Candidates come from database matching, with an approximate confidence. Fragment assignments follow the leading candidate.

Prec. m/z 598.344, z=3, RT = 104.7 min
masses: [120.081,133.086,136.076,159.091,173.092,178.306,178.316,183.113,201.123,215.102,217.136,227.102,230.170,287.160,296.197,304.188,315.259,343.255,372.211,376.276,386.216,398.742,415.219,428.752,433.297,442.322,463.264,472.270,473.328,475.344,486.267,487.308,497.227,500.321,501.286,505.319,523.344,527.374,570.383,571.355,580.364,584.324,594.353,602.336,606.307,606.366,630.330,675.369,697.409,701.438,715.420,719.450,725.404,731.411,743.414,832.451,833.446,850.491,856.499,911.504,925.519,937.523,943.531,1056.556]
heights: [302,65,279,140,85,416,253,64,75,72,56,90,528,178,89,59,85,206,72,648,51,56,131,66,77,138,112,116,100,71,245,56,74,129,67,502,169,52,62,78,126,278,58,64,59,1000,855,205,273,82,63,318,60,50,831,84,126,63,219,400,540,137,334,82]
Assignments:
- 183.113: LS-H2O internal
- 201.123: LS internal
- 230.170: whole tag
- 376.276: y1
- 487.308: y2-H2O
- 501.286: b3
- 505.319: y2
- 602.336: a4
- 606.366: y3
- 630.330: b4
- 701.438: y4-H2O
- 715.420: a5
- 719.450: y4
- 725.404: b5-H2O
- 743.414: b5
- 850.491: y5
- 856.499: b6
- 925.519: b7-H2O
- 937.523: y6
- 943.531: b7
- 1056.556: b8-H2O
Peptide call: [TMT6plex]-AEAEILSMLTEK[TMT6plex]
Conf.: 99%
Modifications: a TMT 6/10/11-plex tag on the N-terminus and a TMT 6/10/11-plex tag on K12
Formula: C73[13C]8H139N15[15N]2O25S
Calculated monoisotopic mass: 1792.0058 Da
Matched intensity: 53%
Bond coverage: 9 of 11
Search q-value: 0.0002
Precursor neutral mass: 1792.010 Da
Residues whose order the peaks leave open: A1-A3

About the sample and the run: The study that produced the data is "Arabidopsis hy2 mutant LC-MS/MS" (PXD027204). Species of origin: Arabidopsis thaliana. Experimental condition: strain: Col-4; material: seedlings; genotype: wild type; medium: half-strength Murashige and Skoog, 1% sucrose, agar; fraction: 5. Digestion protease: trypsin. Fragment spectra were generated by HCD and measured on Orbitrap Fusion Lumos.